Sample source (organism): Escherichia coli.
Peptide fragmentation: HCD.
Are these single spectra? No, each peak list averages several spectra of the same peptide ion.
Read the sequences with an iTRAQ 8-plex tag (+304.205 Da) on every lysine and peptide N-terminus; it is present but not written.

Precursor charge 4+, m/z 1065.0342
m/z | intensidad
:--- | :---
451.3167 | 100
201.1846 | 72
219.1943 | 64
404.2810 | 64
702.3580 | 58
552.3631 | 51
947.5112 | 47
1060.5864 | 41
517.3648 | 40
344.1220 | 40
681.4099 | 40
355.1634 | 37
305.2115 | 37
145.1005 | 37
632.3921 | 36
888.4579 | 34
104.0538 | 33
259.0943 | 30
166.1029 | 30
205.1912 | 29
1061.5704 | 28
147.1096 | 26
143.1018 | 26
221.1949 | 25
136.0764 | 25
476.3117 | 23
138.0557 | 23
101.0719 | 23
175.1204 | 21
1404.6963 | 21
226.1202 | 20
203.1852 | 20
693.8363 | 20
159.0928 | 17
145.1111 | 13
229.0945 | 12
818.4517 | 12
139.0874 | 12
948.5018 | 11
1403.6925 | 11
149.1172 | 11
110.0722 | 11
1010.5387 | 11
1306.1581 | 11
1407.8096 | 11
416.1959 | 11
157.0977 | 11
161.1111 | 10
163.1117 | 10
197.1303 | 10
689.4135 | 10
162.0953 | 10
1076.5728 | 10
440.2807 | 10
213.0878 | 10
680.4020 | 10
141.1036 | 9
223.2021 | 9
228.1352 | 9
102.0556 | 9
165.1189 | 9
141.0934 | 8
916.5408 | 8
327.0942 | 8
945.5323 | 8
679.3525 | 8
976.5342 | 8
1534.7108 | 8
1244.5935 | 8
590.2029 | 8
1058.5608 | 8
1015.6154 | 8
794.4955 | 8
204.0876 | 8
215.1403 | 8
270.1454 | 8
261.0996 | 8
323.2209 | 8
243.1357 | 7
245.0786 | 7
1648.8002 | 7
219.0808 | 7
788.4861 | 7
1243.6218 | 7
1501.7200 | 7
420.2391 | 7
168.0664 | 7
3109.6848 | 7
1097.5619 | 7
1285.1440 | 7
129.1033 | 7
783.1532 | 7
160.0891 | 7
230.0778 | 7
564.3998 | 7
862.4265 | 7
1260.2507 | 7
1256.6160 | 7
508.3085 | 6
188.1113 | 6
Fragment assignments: [(451.3167, "y1"), (552.3631, "y2"), (681.4099, "y3"), (794.4955, "y4"), (1501.7200, "y10"), (404.2810, "b1"), (517.3648, "b2"), (632.3921, "b3"), (689.4135, "b4"), (818.4517, "b5"), (947.5112, "b6"), (1060.5864, "b7"), (1403.6925, "b10"), (1534.7108, "b11"), (1285.1440, "b21-NH3^2+"), (344.1220, "internal NND"), (102.0556, "immonium E"), (104.0538, "immonium M"), (110.0722, "immonium H"), (305.2115, "cleaved tag"), (948.5018, "b6 M+1")]
Candidate sequences:
  VLN[Deamidated]GEEINNDMLVSMLLNSGHGIFSDNDELETK | strong, 90%
PTMs: deamidation on N3
Theoretical neutral mass: 4256.1078 Da
Intensity explained: 34%
Cleavages seen: 14 of 32
From protein: Voltage-gated potassium channel Kch (kch, P31069)
Residues: 376-408
Order not shown by the fragments: N8-D10, L12-I23, F24-E29